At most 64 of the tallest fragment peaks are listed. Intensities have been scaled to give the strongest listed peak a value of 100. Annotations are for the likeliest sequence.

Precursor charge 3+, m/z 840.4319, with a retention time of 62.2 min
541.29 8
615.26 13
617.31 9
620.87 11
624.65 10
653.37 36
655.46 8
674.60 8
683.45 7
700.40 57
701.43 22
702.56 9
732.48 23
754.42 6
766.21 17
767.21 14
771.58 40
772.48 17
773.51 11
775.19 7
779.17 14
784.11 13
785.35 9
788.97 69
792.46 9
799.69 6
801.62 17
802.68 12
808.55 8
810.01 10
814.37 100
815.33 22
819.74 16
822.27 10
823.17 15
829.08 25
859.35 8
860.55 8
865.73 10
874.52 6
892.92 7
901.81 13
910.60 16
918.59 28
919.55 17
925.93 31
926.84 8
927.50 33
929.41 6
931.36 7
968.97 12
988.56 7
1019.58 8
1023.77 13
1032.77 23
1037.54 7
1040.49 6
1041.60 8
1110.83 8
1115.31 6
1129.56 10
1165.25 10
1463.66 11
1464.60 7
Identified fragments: y6 (700.40); y7 +A (771.58); y8 +F (918.59); y9 +T (1019.58); y17²⁺ (968.97); y18²⁺ +Q (1032.77); y20²⁺ +GV (1110.83); y21³⁺ +E (784.11); b15²⁺ (801.62); b15-H2O²⁺ (792.46); a7 (655.46); b19²⁺ or y18-H2O²⁺ (1023.77); y6 13C (701.43); y7 13C (772.48); y8 13C (919.55)
Candidates, best first:
* VAEGVQVTVEKDMNTFAPEEVAR (prob. 99%)
Modified residues: none
Molecular formula: C108H175N29O38S
Calculated monoisotopic mass: 2518.2374 Da
Mass error: +14.5 ppm
Backbone bonds with an ion: 8 of 22
Measured neutral mass: 2518.274 Da

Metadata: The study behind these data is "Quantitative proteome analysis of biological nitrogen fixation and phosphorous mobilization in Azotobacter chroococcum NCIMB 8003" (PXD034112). Conditions of this sample: organism: Azotobacter chroococcum; strain: NCIMB 8003; material: cells. Cleaved with trypsin. The instrument was Orbitrap Fusion, and the fragmentation method was CID. Expect fragment mass errors of up to 0.5 m/z.